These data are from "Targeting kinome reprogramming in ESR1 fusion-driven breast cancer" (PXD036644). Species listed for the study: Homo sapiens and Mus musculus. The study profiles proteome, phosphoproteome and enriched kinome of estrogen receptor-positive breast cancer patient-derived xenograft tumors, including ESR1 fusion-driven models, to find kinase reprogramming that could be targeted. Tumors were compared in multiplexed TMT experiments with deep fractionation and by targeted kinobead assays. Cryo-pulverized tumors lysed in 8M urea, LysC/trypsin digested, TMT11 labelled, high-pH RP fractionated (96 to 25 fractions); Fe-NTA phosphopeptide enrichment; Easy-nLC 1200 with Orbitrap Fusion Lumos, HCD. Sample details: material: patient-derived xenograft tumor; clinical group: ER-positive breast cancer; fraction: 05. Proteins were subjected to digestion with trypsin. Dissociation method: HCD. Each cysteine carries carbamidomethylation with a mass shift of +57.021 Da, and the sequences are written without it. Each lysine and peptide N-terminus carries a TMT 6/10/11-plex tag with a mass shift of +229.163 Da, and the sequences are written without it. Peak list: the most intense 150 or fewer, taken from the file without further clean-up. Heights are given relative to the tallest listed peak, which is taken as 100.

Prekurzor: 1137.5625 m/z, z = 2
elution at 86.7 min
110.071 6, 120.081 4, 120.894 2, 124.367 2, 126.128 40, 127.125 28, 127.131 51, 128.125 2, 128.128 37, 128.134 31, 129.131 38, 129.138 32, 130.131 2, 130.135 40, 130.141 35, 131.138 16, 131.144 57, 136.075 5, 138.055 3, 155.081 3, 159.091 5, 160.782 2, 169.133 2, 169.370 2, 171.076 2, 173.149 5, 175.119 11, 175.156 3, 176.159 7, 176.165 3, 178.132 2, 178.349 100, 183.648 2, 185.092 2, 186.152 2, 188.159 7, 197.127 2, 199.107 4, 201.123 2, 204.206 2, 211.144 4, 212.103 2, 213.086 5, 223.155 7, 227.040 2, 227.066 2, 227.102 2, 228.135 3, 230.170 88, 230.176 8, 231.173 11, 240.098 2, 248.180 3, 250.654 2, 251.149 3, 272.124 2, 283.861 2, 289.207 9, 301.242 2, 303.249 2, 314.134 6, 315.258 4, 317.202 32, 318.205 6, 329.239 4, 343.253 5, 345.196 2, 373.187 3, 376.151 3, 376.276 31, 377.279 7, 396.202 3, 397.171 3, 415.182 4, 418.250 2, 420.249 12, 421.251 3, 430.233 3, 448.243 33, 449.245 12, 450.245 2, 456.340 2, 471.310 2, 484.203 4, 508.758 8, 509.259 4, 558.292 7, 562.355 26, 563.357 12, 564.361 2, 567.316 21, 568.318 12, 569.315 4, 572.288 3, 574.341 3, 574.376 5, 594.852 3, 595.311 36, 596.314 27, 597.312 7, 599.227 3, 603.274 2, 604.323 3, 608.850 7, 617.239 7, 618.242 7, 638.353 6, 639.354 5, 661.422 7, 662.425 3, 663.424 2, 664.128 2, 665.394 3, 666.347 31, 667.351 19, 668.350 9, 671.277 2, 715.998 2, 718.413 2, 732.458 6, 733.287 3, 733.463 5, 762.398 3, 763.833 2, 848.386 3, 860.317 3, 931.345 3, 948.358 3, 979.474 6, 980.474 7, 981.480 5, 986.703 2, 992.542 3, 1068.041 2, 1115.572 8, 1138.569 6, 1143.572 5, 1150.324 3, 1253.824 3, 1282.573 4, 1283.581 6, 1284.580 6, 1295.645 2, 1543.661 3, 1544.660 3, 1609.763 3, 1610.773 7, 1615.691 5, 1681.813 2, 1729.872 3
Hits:
1. SMFAPTDTSDMEAVWK, 99%
Matched intensity: 70%; Bonds covered: 10 of 15; Protein match: Vesicle-associated membrane protein-associated protein B/C (VAPB, O95292); Location: 92-107; Protein's organism: Homo sapiens; Termini: one end was not made by the enzyme; Residues the ladder does not order: P5-D7, T8-D10, M11-E12
Annotated peaks: 230.17 (cleaved tag), 131.14 (reporter ion), 127.13 (reporter ion), 126.13 (reporter ion), 130.14 (reporter ion), 129.13 (reporter ion), 128.13 (reporter ion), 595.31 (b3), 130.14 (reporter ion), 448.24 (b2), 317.20 (b1), 129.14 (reporter ion), 128.13 (reporter ion), 666.35 (b4), 376.28 (y1), 127.13 (reporter ion), 596.31 (b3 isotope), 562.36 (y2), 567.32 (a3), 667.35 (b4 isotope), 131.14 (reporter ion), 563.36 (y2 isotope), 420.25 (a2), 449.25 (b2 isotope), 568.32 (a3 isotope), 231.17 (cleaved tag isotope), 289.21 (a1), 668.35 (b4 2nd isotope), 617.24 (internal PTDTSD), 377.28 (y1 isotope), 661.42 (y3), 597.31 (b3 2nd isotope), 980.47 (b7 isotope), 318.21 (b1 isotope), 1284.58 (b10 2nd isotope), 638.35 (a4), 732.46 (y4), 1283.58 (b10 isotope), 314.13 (internal PTD), 979.47 (b7), 639.35 (a4 isotope), 159.09 (imm. W), 733.46 (y4 isotope), 981.48 (b7 2nd isotope), 1282.57 (b10), 120.08 (imm. F), 415.18 (internal PTDT), 992.54 (y6), 430.23 (b2-H2O), 662.43 (y3 isotope), 421.25 (a2 isotope), 564.36 (y2 2nd isotope), 663.42 (y3 2nd isotope), 1295.65 (y9), 130.13 (reporter ion), 128.13 (reporter ion), 450.25 (b2 2nd isotope)